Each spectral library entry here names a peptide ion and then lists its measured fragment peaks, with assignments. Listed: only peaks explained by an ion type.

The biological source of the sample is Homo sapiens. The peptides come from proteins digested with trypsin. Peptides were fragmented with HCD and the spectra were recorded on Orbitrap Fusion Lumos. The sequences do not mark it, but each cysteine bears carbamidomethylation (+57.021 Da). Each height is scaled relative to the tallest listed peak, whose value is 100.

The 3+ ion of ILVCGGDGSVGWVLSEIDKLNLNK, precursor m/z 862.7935
mz[129.102] = 9 [y1-H2O]
mz[133.043] = 11 [imm C(cam)]
mz[159.092] = 12 [imm W]
mz[199.181] = 69 [a2]
mz[227.176] = 100 [b2]
mz[232.111] = 10 [internal VC-CO]
mz[244.110] = 9 [internal GW]
mz[260.107] = 24 [internal VC]
mz[275.080] = 10 [internal CGG]
mz[326.245] = 18 [b3]
mz[390.109] = 10 [internal CGGD]
mz[488.285] = 11 [y4]
mz[601.363] = 10 [y5]
mz[729.462] = 14 [y6]
mz[754.381] = 23 [y21+++]
mz[786.437] = 9 [y13++]
mz[844.489] = 10 [y7]
mz[936.519] = 17 [y17++]
mz[937.015] = 23 [y17++ isotope]
mz[1051.053] = 66 [y20++]
mz[1086.612] = 13 [y9]
mz[1122.553] = 14 [y21-NH3++]
mz[1131.068] = 56 [y21++]
mz[1173.653] = 33 [y10]
mz[1180.604] = 26 [y22++]
mz[1181.104] = 56 [y22++ isotope]
mz[1286.735] = 31 [y11]
mz[1385.804] = 24 [y12]
mz[1571.885] = 10 [y13]
mz[1628.904] = 22 [y14]
How sure: 0.99